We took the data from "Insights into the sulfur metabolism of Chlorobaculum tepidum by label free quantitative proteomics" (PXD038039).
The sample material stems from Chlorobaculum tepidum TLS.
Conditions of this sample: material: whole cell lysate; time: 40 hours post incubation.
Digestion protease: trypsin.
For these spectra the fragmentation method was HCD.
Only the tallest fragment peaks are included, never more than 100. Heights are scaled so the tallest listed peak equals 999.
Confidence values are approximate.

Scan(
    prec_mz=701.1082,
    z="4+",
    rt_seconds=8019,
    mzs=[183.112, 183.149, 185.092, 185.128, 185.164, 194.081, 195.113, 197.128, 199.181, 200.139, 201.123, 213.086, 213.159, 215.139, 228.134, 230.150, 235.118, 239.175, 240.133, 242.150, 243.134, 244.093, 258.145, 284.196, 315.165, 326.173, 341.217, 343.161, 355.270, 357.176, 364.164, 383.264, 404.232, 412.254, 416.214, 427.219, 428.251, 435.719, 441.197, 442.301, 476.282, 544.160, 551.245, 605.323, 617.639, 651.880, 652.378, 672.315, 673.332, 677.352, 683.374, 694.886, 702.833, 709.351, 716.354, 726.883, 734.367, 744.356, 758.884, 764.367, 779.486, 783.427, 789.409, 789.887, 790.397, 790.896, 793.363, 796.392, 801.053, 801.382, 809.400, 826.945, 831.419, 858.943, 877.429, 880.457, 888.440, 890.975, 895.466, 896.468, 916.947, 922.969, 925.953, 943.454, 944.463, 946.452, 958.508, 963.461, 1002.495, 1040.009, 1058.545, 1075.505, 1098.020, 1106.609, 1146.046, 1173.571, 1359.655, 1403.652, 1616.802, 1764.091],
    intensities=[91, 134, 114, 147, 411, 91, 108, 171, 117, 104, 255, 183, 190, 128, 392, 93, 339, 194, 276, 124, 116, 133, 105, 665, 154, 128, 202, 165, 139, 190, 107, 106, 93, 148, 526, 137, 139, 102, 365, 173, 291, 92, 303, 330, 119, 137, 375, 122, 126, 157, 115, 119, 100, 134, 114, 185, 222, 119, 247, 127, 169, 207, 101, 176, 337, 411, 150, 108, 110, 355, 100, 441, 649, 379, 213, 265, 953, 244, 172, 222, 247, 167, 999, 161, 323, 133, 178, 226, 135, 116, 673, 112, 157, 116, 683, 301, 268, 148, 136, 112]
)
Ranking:
- VALVQPDIDPHEKWDGLGPEETLSR: high, 98%
Modified residues: none
Share of listed intensity explained: 43%
Backbone bonds with an ion: 15 of 24
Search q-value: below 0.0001
Source protein: Apolipoprotein N-acyltransferase (lnt, Q8KCC4)
Protein positions: 229-253
Organism: Chlorobaculum tepidum
Order not fixed by the main ion series: V1-L3, P6-D7, I8-D9, E12-K13, G16-L17, T22-R25
Matched peaks:
476.28: y4
605.32: y5
734.37: y6
831.42: y7
416.21: y7(2+)
888.44: y8
1058.55: y10
1173.57: y11
1359.66: y12
1616.80: y14
877.43: y15(2+)
925.95: y16(2+)
617.64: y16(3+)
1040.01: y18(2+)
1146.05: y20(2+)
764.37: y20(3+)
284.20: b3
383.26: b4
716.35: y6-H2O
435.72: y8-H2O(2+)
916.95: y16-H2O(2+)
355.27: a4
228.13: internal GLG
326.17: internal PDI
341.22: internal LVQ
343.16: internal DGLG
364.16: internal PHE
412.25: internal ALVQ
441.20: internal PDID
793.36: internal PHEKWD